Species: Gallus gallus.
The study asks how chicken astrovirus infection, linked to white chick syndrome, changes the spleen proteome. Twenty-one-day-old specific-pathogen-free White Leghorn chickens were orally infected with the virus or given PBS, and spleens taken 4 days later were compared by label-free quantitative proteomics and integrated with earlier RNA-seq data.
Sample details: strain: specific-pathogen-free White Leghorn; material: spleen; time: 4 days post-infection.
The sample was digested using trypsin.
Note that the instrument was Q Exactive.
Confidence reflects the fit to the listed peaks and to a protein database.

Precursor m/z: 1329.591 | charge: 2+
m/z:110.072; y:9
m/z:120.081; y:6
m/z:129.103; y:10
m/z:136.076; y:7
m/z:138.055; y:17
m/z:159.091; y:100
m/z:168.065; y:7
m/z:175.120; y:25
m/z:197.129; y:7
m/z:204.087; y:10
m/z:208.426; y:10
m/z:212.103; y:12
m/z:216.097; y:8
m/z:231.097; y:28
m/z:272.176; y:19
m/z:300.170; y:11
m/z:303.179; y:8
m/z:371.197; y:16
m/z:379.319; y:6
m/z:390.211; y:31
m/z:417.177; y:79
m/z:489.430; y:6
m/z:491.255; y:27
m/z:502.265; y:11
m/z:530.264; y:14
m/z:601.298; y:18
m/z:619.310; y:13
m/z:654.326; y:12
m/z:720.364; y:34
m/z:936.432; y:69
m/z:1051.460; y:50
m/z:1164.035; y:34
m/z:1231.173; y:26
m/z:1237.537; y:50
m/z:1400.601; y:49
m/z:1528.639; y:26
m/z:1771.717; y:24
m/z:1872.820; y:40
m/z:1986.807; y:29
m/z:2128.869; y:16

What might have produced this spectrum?
1. TEWIAANTDQQYWDSETQTSQR 99%

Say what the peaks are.
159.091	imm(W)
417.177	b(3)
936.432	y(8)
1051.460	y(9)
1237.537	y(10)
1400.601	y(11)
1872.820	y(15)
720.364	y(6)
390.211	y(3)
1986.807	y(16)
231.097	b(2)
491.255	y(4)
1528.639	y(12)
175.120	y(1)
1771.717	y(14)
272.176	internal WI-CO
601.298	b(5)
530.264	b(4)
619.310	y(5)
654.326	b(6)-H2O
300.170	internal WI
502.265	a(4)
303.179	y(2)
216.097	internal NT
136.076	imm(Y)

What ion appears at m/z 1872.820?
The ion observed at m/z 1872.820 is y(15). It represents the last 15 residues (TDQQYWDSETQTSQR), charge 1+.